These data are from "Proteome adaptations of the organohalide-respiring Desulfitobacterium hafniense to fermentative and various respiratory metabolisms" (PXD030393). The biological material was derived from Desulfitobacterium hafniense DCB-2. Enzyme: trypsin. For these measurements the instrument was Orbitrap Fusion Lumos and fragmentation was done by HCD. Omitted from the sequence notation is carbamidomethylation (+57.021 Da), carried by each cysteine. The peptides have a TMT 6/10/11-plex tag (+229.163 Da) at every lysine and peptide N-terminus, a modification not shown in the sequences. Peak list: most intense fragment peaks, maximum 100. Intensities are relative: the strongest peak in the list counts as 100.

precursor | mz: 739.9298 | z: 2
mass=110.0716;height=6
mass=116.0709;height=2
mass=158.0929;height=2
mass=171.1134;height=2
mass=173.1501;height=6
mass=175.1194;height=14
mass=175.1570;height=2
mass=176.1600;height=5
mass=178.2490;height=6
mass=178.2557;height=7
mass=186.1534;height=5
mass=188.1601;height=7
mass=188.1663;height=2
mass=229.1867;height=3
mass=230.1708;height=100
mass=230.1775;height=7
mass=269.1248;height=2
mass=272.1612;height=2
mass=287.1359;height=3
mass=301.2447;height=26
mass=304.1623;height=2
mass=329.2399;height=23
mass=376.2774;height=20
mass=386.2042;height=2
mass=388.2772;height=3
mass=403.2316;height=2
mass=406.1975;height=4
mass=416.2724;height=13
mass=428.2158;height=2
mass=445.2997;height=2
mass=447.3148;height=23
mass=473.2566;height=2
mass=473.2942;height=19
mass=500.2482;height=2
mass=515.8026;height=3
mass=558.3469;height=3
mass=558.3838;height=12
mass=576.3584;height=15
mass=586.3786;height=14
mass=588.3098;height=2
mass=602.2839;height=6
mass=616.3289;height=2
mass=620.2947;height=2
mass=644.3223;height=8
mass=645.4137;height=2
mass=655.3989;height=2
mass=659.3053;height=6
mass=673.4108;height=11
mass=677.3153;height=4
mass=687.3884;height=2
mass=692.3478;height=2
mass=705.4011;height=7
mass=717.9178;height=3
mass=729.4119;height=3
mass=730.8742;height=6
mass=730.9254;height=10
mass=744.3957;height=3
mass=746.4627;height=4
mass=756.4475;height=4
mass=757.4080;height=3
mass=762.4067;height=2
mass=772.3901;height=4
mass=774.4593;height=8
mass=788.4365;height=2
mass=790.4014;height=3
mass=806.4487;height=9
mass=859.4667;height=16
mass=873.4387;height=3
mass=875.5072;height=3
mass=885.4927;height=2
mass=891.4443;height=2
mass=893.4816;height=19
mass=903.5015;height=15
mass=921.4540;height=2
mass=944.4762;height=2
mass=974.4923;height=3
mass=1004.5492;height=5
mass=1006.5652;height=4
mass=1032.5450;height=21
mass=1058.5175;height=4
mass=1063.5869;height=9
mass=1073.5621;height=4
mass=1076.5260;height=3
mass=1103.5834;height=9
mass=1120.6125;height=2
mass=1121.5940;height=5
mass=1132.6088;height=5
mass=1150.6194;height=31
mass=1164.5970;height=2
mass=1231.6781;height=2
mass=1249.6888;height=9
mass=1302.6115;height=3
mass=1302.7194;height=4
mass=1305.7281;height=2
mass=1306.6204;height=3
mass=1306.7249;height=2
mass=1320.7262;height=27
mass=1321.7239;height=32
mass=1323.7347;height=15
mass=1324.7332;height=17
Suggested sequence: VSGLSTEEAK (prob. 99%)
Mods: only the fixed ones
Chemical formula: C58[13C]8H113N13[15N]2O22
Monoisotopic mass: 1477.8394 Da
Explained intensity: 59%
Cleavages seen: 9 of 9
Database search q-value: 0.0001
Peak assignments: int GL = 171.1134, tag ion = 230.1708, a1 = 301.2447, b1 = 329.2399, y1 = 376.2774, a2 = 388.2772, b2 = 416.2724, a3 = 445.2997, y2 = 447.3148, b3 = 473.2942, y3-18 = 558.3469, a4 = 558.3838, y3 = 576.3584, b4 = 586.3786, a5 = 645.4137, b5-18 = 655.3989, b5 = 673.4108, y4-18 = 687.3884, y4 = 705.4011, p-18^2 = 730.9254, a6 = 746.4627, b6-18 = 756.4475, b6 = 774.4593, y5-18 = 788.4365, y5 = 806.4487, a7 = 875.5072, b7-18 = 885.4927, y6 = 893.4816, b7 = 903.5015, a8 = 1004.5492, y7 = 1006.5652, b8 = 1032.5450, y8 = 1063.5869, b9 = 1103.5834, y9-18 = 1132.6088, y9 = 1150.6194